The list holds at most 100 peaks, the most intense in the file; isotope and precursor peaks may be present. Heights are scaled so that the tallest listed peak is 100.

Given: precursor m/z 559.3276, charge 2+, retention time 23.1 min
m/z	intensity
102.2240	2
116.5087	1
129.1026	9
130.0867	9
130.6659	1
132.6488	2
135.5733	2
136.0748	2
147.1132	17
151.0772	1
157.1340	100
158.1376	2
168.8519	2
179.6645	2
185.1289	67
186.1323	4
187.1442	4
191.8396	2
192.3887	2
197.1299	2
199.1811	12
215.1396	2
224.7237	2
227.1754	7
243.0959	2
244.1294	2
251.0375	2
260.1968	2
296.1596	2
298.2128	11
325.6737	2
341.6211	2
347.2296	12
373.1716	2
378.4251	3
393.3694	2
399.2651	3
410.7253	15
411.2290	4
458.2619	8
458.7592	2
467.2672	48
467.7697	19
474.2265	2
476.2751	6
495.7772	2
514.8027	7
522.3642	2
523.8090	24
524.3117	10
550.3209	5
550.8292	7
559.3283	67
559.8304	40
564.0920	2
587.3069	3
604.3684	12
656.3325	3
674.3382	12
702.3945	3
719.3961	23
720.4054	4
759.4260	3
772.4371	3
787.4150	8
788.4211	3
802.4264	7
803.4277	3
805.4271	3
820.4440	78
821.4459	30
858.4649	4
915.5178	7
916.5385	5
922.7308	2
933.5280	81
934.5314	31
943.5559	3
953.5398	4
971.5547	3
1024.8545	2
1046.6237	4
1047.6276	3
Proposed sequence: ALLTDKESLK, confident
Modifications: none | Elemental formula: C49H88N12O17 | Precursor error: +1.4 ppm | Share of listed intensity explained: 88% | Bonds covered: 9 of 9 | Protein: Nesprin-2 (SYNE2, Q8WXH0) | Position in protein: 2538-2547 | Taxon: Homo sapiens | Observed mass: 1116.641 Da | Order not shown by the fragments: none
Peak identities: y1-H2O = 129.1026, y1-NH3 = 130.0867, y1 = 147.1132, a2 = 157.1340, a2 isotope = 158.1376, b2 = 185.1289, b2 isotope = 186.1323, int LT-CO = 187.1442, int LT-H2O = 197.1299, int LL-CO = 199.1811, int LT = 215.1396, int LL = 227.1754, int DK = 244.1294, y2 = 260.1968, b3 = 298.2128, y3 = 347.2296, int DKE = 373.1716, b4 = 399.2651, y7 2+ = 410.7253, y7 2+ isotope = 411.2290, y4-H2O = 458.2619, y8 2+ = 467.2672, y8 2+ isotope = 467.7697, y4 = 476.2751, y9-H2O 2+ = 514.8027, y9 2+ = 523.8090, y9 2+ isotope = 524.3117, precursor-H2O 2+ = 550.3209, precursor 2+ = 559.3283, precursor 2+ isotope = 559.8304, y5 = 604.3684, y6 = 719.3961, y6 isotope = 720.4054, y7-H2O = 802.4264, y7-H2O isotope = 803.4277, y7 = 820.4440, y7 isotope = 821.4459, b8 = 858.4649, y8-H2O = 915.5178, y8 = 933.5280, y8 isotope = 934.5314, b9-H2O = 953.5398

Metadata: Species of origin: Homo sapiens. Peptides were generated by digestion with trypsin. Frag. method: HCD.